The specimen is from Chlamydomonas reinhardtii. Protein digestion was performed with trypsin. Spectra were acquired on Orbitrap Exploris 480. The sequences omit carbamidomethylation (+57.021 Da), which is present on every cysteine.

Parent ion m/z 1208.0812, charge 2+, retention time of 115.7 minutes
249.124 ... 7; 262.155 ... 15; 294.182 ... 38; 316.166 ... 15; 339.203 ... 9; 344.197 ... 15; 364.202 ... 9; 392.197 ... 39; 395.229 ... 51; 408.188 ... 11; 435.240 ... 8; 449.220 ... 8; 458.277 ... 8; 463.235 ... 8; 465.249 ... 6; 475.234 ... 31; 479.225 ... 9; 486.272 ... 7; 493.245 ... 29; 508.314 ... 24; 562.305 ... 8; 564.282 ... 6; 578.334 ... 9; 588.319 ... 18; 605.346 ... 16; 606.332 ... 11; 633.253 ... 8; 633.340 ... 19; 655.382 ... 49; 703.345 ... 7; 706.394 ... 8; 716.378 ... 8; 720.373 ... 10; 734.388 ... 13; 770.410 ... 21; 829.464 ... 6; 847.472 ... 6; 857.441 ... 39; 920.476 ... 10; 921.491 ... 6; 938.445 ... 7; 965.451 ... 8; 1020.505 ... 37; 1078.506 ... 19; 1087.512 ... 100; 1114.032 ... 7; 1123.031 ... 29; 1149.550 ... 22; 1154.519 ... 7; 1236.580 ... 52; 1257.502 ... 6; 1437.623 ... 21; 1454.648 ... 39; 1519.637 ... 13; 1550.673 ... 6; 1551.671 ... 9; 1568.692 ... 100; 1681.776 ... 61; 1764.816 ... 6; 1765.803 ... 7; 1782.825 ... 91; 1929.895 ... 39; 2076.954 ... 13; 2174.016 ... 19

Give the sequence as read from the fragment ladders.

For the precursor at m/z 1208.0812 in charge state 2+, the neutral mass is 2414.148 Da.

We read the y series from the C-terminus, starting from water plus a proton (19.018):
y2 294.182: +275.164 = a gap that may be F + K (this step gives no order)
y3 395.229: +101.047 = T
y4 508.314: +113.085 = L/I
y5 655.382: +147.068 = F
y6 770.410: +115.028 = D
y7 857.441: +87.031 = S
y8 1020.505: +163.064 = Y
y9 1149.550: +129.045 = E
y10 1236.580: +87.030 = S
y ion 1454.648: +218.068 = a gap that may be A + M(+15.99), or M + S (this step gives no order)
y ion 1568.692: +114.044 = N
y ion 1681.776: +113.084 = L/I
y ion 1782.825: +101.049 = T
y ion 1929.895: +147.070 = F
y ion 2076.954: +147.059 = F
y ion 2174.016: +97.062 = P
MH+ exceeds the last y ion by 241.14, corresponding to a gap that may be L/I + Q (this step gives no order)

b fragments, read from the N-terminus, starting with one proton (1.007):
b ion 339.203: +338.196 = an unread stretch
b ion 486.272: +147.069 = F
b ion 633.340: +147.068 = F
b ion 734.388: +101.048 = T
b ion 847.472: +113.084 = L/I

Partial sequence: <241.14>PFFTLN<218.068>SEYSDFLT<275.164>. L stands for leucine or isoleucine, which have the same mass.

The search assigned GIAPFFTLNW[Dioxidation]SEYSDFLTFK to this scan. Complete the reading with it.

GIA weighs 241.143, for the gap of 241.14.
W[Dioxidation] weighs 218.069, for the gap of 218.068.
FK weighs 275.163, for the gap of 275.164.
Calculated mass 2414.147 Da; observed 2414.148 Da.

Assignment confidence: 0.90
Peaks accounted for: internal-FT 249.124 | y2 294.182 | internal-APF 316.166 | b4 339.203 | internal-PFF 392.197 | y3 395.229 | a5 458.277 | internal-APFF 463.235 | b5 486.272 | internal-PFFT 493.245 | y4 508.314 | a6 605.346 | internal-PFFTL 606.332 | b6 633.340 | y5 655.382 | a7 706.394 | b7-H2O 716.378 | internal-PFFTLN 720.373 | b7 734.388 | y6 770.410 | b8-H2O 829.464 | b8 847.472 | y7 857.441 | y15²⁺ 965.451 | y8 1020.505 | y17-H2O²⁺ 1078.506 | y17²⁺ 1087.512 | y18-H2O²⁺ 1114.032 | y18²⁺ 1123.031 | y9 1149.550 | y10 1236.580 | y11-NH3 1437.623 | y11 1454.648 | y12-H2O 1550.673 | y12-NH3 1551.671 | y12 1568.692 | y13 1681.776 | y14-H2O 1764.816 | y14-NH3 1765.803 | y14 1782.825 | y15 1929.895 | y16 2076.954 | y17 2174.016